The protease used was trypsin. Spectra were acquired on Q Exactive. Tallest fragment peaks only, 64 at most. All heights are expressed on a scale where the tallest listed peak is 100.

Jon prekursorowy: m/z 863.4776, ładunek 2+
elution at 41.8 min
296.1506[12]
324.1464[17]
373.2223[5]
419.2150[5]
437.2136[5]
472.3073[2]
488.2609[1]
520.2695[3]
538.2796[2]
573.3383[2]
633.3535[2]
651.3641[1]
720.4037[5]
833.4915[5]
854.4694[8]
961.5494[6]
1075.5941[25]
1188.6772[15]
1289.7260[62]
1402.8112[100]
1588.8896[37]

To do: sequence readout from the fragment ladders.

The neutral mass is 1724.941 Da for the 2+ precursor at m/z 863.4776.

y series, reading in from the C-terminus, initial value water plus a proton (19.018):
y? 373.2223: +354.2045 = residues not identified by this step
y? 573.3383: +200.1160 = tentatively L/I + S, or T + V, order unknown
y? 720.4037: +147.0654 = F
y? 833.4915: +113.0878 = L/I
y? 961.5494: +128.0579 = Q
y? 1075.5941: +114.0447 = N
y? 1188.6772: +113.0831 = L/I
y? 1289.7260: +101.0488 = T
y? 1402.8112: +113.0852 = L/I
y? 1588.8896: +186.0784 = W
End of the y ladder to MH+: 137.06 = H

Stepping through the b ions from the N-terminus, beginning from a proton (1.007):
b2 324.1464: +323.1391 = tentatively H + W, order unknown
b4 538.2796: +214.1332 = tentatively L/I + T, order unknown
b5 651.3641: +113.0845 = L/I

That gives HWLTLNQLF{200.1160}{354.2045}; these steps do not settle the rest. Any L could be I.

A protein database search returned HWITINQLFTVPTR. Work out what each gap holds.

200.1160 Da is TV, whose residues add up to 200.116.
354.2045 Da is PTR, whose residues add up to 354.202.
Its calculated mass is 1724.936 Da, and the precursor gives 1724.941.

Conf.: high, 99%
Identified fragments:
1402.81 y12
1289.73 y11
1588.89 y13
1075.59 y9
324.15 b2
1188.68 y10
296.15 a2
854.47 prec-H2O^2
961.55 y8
373.22 y3
720.40 y6
833.49 y7
520.27 b4-H2O
573.34 y5
538.28 b4
633.35 b5-H2O
651.36 b5